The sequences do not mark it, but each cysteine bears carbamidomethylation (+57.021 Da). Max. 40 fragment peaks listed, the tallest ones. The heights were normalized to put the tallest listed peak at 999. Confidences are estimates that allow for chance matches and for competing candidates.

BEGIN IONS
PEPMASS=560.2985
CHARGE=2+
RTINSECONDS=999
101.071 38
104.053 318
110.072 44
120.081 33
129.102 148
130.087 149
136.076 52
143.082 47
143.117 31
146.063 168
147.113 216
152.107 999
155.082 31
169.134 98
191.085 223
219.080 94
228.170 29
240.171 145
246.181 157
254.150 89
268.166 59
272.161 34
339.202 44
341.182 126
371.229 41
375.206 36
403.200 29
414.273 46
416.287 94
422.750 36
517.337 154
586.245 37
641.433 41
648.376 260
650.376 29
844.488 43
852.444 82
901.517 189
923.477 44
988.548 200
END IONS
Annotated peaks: imm M (104.053) | y1-H2O (129.102) | y1-NH3 (130.087) | y1 (147.113) | a2 (191.085) | b2 (219.080) | y2-H2O (228.170) | y2 (246.181) | internal GK(cr) (254.150) | internal TGI (272.161) | internal SGK(cr) (341.182) | internal TGIV (371.229) | internal MTGI (403.200) | y4 (416.287) | y7(2+) (422.750) | y5 (517.337) | y6 (648.376) | y8 (901.517) | y9 (988.548)
Proposed peptides:
1. MSGK(cr)MTGIVK | 0.99
Mods: crotonylation on K4 | From protein: Cold shock protein CspA (cspA, P0A9Y1) | Position in protein: 1-10 | Order not shown by the fragments: G7-I8

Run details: Origin (species): Escherichia coli. The protease here was trypsin. Which instrument and fragmentation? Q Exactive and HCD.